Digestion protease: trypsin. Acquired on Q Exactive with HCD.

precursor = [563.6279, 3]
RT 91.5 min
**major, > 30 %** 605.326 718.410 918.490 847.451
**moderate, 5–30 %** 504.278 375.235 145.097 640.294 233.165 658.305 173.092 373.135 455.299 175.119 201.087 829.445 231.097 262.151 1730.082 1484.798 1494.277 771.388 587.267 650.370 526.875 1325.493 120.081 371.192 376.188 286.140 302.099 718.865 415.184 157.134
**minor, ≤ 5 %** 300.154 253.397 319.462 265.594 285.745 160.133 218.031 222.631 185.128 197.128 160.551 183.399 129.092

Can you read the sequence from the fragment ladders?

Precursor neutral mass is 1687.862 Da (m/z 563.6279, charge state 3+).

y ladder (C-terminus first), start = water + proton (19.018):
y1 175.119: +156.101 = R
y2 262.151: +87.032 = S
y3 375.235: +113.084 = L/I
y4 504.278: +129.043 = E
y5 605.326: +101.048 = T
y6 718.410: +113.084 = L/I
y7 847.451: +129.041 = E
y8 918.490: +71.039 = A
MH+ - last y ion: 770.38 = unidentified residues

b series, N-terminal residue first, counted from a proton (1.007):
b2 173.092: +172.085 = a gap that could be A + T
b(n) 587.267: +414.175 = unidentified residues
b(n) 658.305: +71.038 = A
b(n) 771.388: +113.083 = L/I

What the steps support is <172.085><414.175>ALAELTELSR; they leave the rest open. Any L could be I.

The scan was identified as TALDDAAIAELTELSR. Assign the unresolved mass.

The gap of 172.085 is TA, calculated 172.085.
The gap of 414.175 is LDDA, calculated 414.175.
Peptide mass: 1687.863 Da (calculated).

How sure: almost certain
Peak assignments:
- 175.119: y1
- 262.151: y2
- 375.235: y3
- 504.278: y4
- 605.326: y5
- 718.410: y6
- 847.451: y7
- 918.490: y8
- 173.092: b2
- 587.267: b6
- 658.305: b7
- 771.388: b8
- 829.445: y7-H2O
- 640.294: b7-H2O
- 145.097: a2
- 157.134: AL-CO internal
- 185.128: AL internal
- 201.087: AE internal
- 231.097: TE internal
- 300.154: ALD internal
- 302.099: DDA internal
- 371.192: DAAI internal
- 373.135: DDAA internal
- 415.184: ALDD internal